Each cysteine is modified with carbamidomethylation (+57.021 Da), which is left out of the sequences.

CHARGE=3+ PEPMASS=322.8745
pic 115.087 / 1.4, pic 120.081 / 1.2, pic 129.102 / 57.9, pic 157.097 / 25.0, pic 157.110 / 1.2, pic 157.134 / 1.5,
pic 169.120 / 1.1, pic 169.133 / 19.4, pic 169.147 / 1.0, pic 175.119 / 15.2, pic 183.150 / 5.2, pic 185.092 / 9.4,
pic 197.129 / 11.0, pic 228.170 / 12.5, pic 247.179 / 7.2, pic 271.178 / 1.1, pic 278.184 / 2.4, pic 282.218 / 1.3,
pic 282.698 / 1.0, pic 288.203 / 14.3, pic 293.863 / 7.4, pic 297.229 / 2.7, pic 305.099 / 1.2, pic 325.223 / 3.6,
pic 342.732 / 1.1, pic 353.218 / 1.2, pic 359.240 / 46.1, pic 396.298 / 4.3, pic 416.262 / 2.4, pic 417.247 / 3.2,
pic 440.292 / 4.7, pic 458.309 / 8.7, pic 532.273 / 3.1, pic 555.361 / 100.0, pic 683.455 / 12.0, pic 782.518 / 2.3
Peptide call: SPVKPVAIR, probability 99%
Mods: none; Explained intensity: 75%; Backbone bonds with an ion: 8 of 8; Source protein: DISP complex protein LRCH3 (LRCH3, Q96II8); Location: 419-427; Neutral mass: 965.602 Da; Order not fixed by the main ion series: none
Assignments: 555.36 -> y5 | 359.24 -> y3 | 157.10 -> a2 | 169.13 -> int PV-CO | 175.12 -> y1 | 288.20 -> y2 | 228.17 -> int VK | 683.46 -> y6 | 197.13 -> int PV | 185.09 -> b2 | 458.31 -> y4 | 293.86 -> y8^3 | 440.29 -> y8^2 | 325.22 -> int PVK | 278.18 -> y5^2 | 782.52 -> y7 | 157.11 -> y1-H2O | 271.18 -> y2-NH3

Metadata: The sample was obtained from Homo sapiens. The data were collected using HCD fragmentation.